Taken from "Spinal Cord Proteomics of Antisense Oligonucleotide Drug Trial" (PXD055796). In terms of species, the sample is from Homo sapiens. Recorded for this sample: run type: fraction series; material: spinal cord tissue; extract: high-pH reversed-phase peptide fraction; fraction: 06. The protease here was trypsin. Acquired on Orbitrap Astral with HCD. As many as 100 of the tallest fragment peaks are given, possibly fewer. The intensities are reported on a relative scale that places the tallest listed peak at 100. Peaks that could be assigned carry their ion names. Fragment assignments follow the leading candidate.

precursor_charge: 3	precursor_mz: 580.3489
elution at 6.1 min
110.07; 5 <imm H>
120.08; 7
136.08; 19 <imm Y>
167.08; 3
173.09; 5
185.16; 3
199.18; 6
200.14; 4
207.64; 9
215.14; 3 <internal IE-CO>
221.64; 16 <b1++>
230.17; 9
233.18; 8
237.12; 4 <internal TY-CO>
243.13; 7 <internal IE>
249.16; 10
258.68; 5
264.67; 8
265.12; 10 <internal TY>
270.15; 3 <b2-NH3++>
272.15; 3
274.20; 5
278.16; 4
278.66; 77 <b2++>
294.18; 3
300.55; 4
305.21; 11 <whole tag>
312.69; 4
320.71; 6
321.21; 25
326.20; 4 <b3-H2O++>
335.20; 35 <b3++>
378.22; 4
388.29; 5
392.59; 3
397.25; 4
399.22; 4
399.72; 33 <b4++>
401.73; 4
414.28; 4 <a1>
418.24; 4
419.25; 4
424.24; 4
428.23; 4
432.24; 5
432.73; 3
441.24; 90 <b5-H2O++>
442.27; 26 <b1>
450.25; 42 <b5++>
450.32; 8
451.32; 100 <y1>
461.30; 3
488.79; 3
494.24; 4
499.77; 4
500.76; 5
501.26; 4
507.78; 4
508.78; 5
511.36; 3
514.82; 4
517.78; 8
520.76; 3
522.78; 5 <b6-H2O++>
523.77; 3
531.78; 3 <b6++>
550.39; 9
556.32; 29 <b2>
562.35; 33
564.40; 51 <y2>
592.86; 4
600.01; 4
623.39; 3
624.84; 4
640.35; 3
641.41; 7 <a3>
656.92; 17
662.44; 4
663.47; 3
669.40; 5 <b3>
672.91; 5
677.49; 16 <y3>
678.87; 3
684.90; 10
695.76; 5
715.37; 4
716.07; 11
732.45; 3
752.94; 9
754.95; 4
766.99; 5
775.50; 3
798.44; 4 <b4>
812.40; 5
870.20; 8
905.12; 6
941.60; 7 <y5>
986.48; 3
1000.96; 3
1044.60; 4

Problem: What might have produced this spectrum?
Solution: [+304.2071]-HNIETYLIK[+304.2071], probability 99%

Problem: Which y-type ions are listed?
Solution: y1, y2, y3 and y5.